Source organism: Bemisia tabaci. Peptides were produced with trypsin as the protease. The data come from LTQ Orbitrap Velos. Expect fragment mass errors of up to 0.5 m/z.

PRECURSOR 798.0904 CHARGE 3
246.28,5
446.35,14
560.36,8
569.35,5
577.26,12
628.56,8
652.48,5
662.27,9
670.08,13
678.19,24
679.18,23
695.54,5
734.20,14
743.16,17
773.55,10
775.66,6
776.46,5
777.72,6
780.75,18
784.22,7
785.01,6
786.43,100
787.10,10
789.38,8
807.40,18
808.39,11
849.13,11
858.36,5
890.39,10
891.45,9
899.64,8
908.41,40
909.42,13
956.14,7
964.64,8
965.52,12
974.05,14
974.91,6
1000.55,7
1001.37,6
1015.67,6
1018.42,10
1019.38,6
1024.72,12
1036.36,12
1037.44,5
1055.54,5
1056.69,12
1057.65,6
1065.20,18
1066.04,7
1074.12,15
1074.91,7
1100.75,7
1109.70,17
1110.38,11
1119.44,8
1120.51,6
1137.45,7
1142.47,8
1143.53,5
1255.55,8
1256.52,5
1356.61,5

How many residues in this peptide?
It has 22 residues.

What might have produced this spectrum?
- FNADTLKPLAALTQTETMTVAR (firm)

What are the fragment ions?
y2 = 246.28; y4 = 446.35; y5 = 577.26; y6 = 678.19; y7 = 807.40; y8 = 908.41; y9 = 1036.36; y10 = 1137.45; y10(2+) = 569.35; b6 = 662.27; b9 = 1000.55; b11 = 1142.47; b12 = 1255.55; b12(2+) = 628.56; b13 = 1356.61; b14(2+) = 743.16; b18(2+) = 974.05; b19(2+) = 1024.72; b20(2+) = 1074.12; b21(2+) = 1109.70; y7-H2O = 789.38; y8-H2O = 890.39; y9-H2O = 1018.42; y10-H2O = 1119.44; y12-H2O(2+) = 652.48; b13-H2O(2+) = 670.08; b16-H2O(2+) = 849.13; b17-H2O(2+) = 899.64; b20-H2O(2+) = 1065.20; y7 M+1 = 808.39; y8 M+1 = 909.42; y9 M+1 = 1037.44; b11 M+1 = 1143.53; b12 M+1 = 1256.52

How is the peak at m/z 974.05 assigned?
Peak m/z 974.05 -> b18(2+): the first 18 residues (FNADTLKPLAALTQTETM), charge 2+.

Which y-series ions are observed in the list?
y2, y4, y5, y6, y7, y8, y9 and y10.

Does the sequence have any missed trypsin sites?
Zero missed sites.